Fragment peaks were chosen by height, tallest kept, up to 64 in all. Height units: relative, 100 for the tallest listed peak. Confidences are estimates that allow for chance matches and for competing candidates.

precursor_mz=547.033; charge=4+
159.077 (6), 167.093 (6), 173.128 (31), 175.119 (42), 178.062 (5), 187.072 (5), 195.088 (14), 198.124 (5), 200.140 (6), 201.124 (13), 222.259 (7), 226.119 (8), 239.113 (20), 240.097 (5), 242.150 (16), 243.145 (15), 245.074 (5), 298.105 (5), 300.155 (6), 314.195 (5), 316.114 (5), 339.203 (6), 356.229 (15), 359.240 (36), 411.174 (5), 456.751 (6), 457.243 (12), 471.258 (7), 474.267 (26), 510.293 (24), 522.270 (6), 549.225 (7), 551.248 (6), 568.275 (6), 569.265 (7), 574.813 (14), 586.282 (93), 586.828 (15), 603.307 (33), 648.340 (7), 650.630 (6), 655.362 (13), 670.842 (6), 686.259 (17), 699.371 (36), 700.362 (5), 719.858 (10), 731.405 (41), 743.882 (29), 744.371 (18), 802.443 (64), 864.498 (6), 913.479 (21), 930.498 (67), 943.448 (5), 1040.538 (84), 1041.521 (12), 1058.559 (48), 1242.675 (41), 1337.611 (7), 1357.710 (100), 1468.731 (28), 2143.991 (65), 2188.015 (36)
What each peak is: 175.119 [y1], 359.240 [y3], 474.267 [y4], 603.307 [y5], 731.405 [y6], 802.443 [y7], 930.498 [y8], 1058.559 [y9], 1242.675 [y11], 1357.710 [y12], 743.882 [y13²⁺], 648.340 [y17³⁺], 243.145 [b2], 356.229 [b3], 471.258 [b4], 586.282 [b5], 699.371 [b6], 943.448 [b8], 457.243 [y4-NH3], 913.479 [y8-NH3], 456.751 [y8-H2O²⁺], 1040.538 [y9-H2O], 1041.521 [y9-NH3], 670.842 [y12-NH3²⁺], 1468.731 [y13-H2O], 226.119 [b2-NH3], 339.203 [b3-NH3], 568.275 [b5-H2O], 569.265 [b5-NH3], 159.077 [DA-CO internal], 187.072 [DA internal], 200.140 [AK internal], 242.150 [LQ internal], 298.105 [EDA-H2O internal], 300.155 [DAL internal], 316.114 [EDA internal]
Best candidate: NKLN[Deamidated]DLEDALQQAKEDLAR (98%)
Mods: deamidation on N4
Chemical formula: C91H153N27O35
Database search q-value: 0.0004
Observed mass: 2184.103 Da
Residues the ladder does not order: N1-K2, A9-L10, L17-A18

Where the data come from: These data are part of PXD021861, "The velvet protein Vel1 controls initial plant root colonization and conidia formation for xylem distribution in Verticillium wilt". The sample was obtained from Verticillium dahliae JR2. Experimental condition: strain: JR2; material: mycelium; medium: potato dextrose medium; time: 72 h growth; extract: GFP-Trap affinity pull-down. Enzyme: trypsin. The mass spectrometer used for acquisition was Q Exactive HF. Multiply charged fragments may be listed at their singly charged m/z, since the data were charge-deconvoluted.